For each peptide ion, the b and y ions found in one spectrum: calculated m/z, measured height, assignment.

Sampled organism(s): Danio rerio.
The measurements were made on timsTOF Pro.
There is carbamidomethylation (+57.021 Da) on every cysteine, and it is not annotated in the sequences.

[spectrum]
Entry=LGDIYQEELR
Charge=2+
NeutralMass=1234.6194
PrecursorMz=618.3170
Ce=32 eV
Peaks
(286.140 | 38) b3
(288.203 | 11) y2
(399.224 | 18) b4
(417.246 | 12) y3
(546.288 | 46) y4
(562.287 | 22) b5
(674.347 | 84) y5
(690.346 | 19) b6
(819.388 | 4) b7
(837.410 | 100) y6
(950.494 | 21) y7
(1061.515 | 8) b9
(1065.521 | 26) y8
(1122.543 | 19) y9

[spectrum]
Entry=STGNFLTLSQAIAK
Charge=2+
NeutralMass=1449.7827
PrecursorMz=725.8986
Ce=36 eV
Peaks
(218.150 | 58) y2
(331.234 | 55) y3
(360.151 | 42) b4
(402.271 | 22) y4
(507.220 | 98) b5
(530.330 | 10) y5
(617.362 | 27) y6
(620.304 | 23) b6
(730.446 | 10) y7
(831.493 | 100) y8
(834.436 | 30) b8
(944.578 | 43) y9
(1049.526 | 45) b10

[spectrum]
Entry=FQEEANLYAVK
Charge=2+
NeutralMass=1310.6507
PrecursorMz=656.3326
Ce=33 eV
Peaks
(276.134 | 23) b2
(317.218 | 77) y3
(405.177 | 66) b3
(480.282 | 38) y4
(534.219 | 96) b4
(593.366 | 43) y5
(605.257 | 45) b5
(707.409 | 85) y6
(719.299 | 53) b6
(778.446 | 21) y7
(907.488 | 19) y8
(1036.531 | 100) y9
(1066.484 | 55) b9

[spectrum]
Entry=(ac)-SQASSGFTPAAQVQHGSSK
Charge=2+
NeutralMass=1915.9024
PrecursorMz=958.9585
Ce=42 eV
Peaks
(258.108 | 40) b2
(321.177 | 36) y3
(329.146 | 100) b3
(378.198 | 41) y4
(416.178 | 71) b4
(503.210 | 27) b5
(515.257 | 87) y5
(560.231 | 65) b6
(643.316 | 54) y6
(707.299 | 74) b7
(742.384 | 38) y7
(808.347 | 44) b8
(870.443 | 27) y8
(941.480 | 33) y9
(1109.570 | 32) y11
(1210.617 | 48) y12
(1357.686 | 24) y13
(1501.739 | 36) y15
(1588.771 | 9) y16

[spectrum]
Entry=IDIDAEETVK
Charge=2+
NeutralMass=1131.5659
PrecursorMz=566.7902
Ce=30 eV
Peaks
(229.118 | 73) b2
(246.181 | 66) y2
(342.202 | 92) b3
(347.229 | 81) y3
(457.229 | 45) b4
(476.271 | 38) y4
(528.266 | 61) b5
(605.314 | 38) y5
(657.309 | 89) b6
(676.351 | 62) y6
(786.352 | 48) b7
(791.378 | 66) y7
(904.462 | 17) y8
(1019.489 | 100) y9

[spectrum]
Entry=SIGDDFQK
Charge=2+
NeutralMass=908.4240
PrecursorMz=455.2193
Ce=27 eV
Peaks
(201.123 | 4) b2
(258.145 | 32) b3
(275.171 | 16) y2
(422.240 | 29) y3
(537.267 | 22) y4
(635.267 | 33) b6
(652.294 | 14) y5
(709.315 | 100) y6
(822.399 | 8) y7

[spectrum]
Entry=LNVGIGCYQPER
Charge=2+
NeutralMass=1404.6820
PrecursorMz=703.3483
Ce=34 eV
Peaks
(228.134 | 18) b2
(327.203 | 23) b3
(384.224 | 35) b4
(401.214 | 100) y3
(497.308 | 12) b5
(529.273 | 39) y4
(554.330 | 8) b6
(692.336 | 43) y5
(714.360 | 39) b7
(852.367 | 47) y6
(909.388 | 68) y7
(1005.482 | 22) b9
(1022.472 | 39) y8
(1079.494 | 32) y9
(1178.562 | 24) y10
(1231.578 | 8) b11
(1292.605 | 20) y11